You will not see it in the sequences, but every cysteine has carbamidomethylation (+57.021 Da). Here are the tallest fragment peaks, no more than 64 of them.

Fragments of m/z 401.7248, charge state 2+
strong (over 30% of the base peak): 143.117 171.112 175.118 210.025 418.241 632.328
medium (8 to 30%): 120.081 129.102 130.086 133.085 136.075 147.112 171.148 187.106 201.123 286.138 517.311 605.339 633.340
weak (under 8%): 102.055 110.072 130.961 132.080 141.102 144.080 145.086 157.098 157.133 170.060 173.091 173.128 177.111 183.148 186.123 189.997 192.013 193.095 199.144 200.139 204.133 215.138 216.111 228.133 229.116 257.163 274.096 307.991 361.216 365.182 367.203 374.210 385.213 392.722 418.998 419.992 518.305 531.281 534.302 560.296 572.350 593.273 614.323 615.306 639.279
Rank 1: GLDVGSVR, 0.98
Formula: C33H59N11O12
Calculated monoisotopic mass: 801.4345 Da
Mass error: +0.7 ppm
Matched intensity: 59%
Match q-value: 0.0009
Source protein: 4-hydroxy-tetrahydrodipicolinate synthase (dapA, Q04796)
Taxon: Bacillus subtilis
Precursor neutral mass: 801.435 Da
Residues whose order the peaks leave open: G1-L2, S6-V7
Ion assignments: int. VG-CO (129.102); a2 (143.117); int. VG (157.098); b2 (171.112); y1 (175.118); int. SV (187.106); int. LD-CO (201.123); int. LD (229.116); y2-NH3 (257.163); b3 (286.138); y3 (361.216); b4-H2O (367.203); b4 (385.213); precursor-H2O(2+) (392.722); y4 (418.241); y5 (517.311); y6-H2O (614.323); y6-NH3 (615.306); y6 (632.328)

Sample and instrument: This sample is of Bacillus subtilis origin. Experimental condition: strain: NCIB3610. Digestion of the proteins employed trypsin. Instrument | Q Exactive.